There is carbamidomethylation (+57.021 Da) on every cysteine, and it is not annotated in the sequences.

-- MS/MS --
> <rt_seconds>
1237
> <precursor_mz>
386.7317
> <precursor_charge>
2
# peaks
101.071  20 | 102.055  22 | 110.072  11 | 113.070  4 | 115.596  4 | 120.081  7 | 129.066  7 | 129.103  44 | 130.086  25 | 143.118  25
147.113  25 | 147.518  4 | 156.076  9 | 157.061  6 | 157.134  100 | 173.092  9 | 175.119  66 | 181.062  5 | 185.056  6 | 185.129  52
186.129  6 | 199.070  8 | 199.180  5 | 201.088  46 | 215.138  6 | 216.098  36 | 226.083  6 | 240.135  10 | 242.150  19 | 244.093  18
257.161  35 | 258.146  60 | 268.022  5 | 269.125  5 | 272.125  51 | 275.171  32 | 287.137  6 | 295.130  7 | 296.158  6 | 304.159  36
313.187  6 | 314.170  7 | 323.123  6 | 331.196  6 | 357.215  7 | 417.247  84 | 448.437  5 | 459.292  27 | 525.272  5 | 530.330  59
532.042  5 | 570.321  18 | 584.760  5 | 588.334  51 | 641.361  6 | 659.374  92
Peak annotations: 147.113 -> y1 | 275.171 -> y2 | 459.292 -> y4 | 588.334 -> y5 | 659.374 -> y6 | 185.129 -> b2 | 314.170 -> b3 | 129.103 -> y1-H2O | 130.086 -> y1-NH3 | 257.161 -> y2-H2O | 258.146 -> y2-NH3 | 570.321 -> y5-H2O | 641.361 -> y6-H2O | 296.158 -> b3-H2O | 157.134 -> a2 | 173.092 -> int. AE-CO | 201.088 -> int. AE | 242.150 -> int. LQ | 272.125 -> int. AEA | 313.187 -> int. ALQ | 101.071 -> imm(Q) | 102.055 -> imm(E)
Shortlist:
1) IAEALQK, 65%
2) LAEALQK, 35%
I/L variants: identical fragment masses.
Neutral mass: 771.449 Da

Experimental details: The sample analysed here came from Bacillus amyloliquefaciens. Sample conditions: strain: Ba168 (CGMCC 6462); material: culture supernatant proteins; medium: inorganic nitrogen medium (glucose, ammonium sulfate); time: 72 h; extract: ammonium sulfate precipitate, tryptic digest. The peptides come from proteins digested with trypsin. Note that the instrument was Q Exactive.